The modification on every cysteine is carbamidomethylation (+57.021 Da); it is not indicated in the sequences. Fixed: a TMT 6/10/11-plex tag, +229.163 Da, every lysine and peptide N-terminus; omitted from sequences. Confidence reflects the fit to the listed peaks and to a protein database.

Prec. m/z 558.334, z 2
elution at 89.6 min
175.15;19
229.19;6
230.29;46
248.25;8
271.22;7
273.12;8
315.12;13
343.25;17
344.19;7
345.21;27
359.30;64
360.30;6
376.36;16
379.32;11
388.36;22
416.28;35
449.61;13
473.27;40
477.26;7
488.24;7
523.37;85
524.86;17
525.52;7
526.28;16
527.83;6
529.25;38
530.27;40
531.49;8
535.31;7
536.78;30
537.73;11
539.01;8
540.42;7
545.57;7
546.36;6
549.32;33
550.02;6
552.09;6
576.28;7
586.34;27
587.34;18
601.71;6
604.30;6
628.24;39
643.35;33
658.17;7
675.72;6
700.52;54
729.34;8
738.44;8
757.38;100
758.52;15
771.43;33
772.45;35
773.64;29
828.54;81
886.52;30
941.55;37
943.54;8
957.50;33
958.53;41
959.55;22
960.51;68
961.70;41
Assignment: DAIVEALR - 99%
PTMs: only the fixed ones
Chemical formula: C46[13C]4H87N12[15N]O15
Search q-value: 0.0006
Taxon: Paratrimastix pyriformis
Order not fixed by the main ion series: none
Assignments:
  175.15 y1
  359.30 y3
  488.24 y4
  700.52 y6
  771.43 y7
  345.21 b1
  416.28 b2
  529.25 b3
  628.24 b4
  757.38 b5
  828.54 b6
  941.55 b7
  271.22 y2-NH3
  388.36 a2
  549.32 prec-H2O++
  360.30 y3 M+1
  758.52 b5 M+1

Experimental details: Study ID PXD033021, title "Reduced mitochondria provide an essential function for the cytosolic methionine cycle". The sample was prepared from Paratrimastix pyriformis. Sample details: material: cells; tmt channels: differential centrifugation subcellular fractions (LOPIT). Digestion of the proteins employed trypsin. Mass spectrometer Orbitrap Fusion, fragmentation CID. The fragment scans are low resolution (about ±0.5 m/z).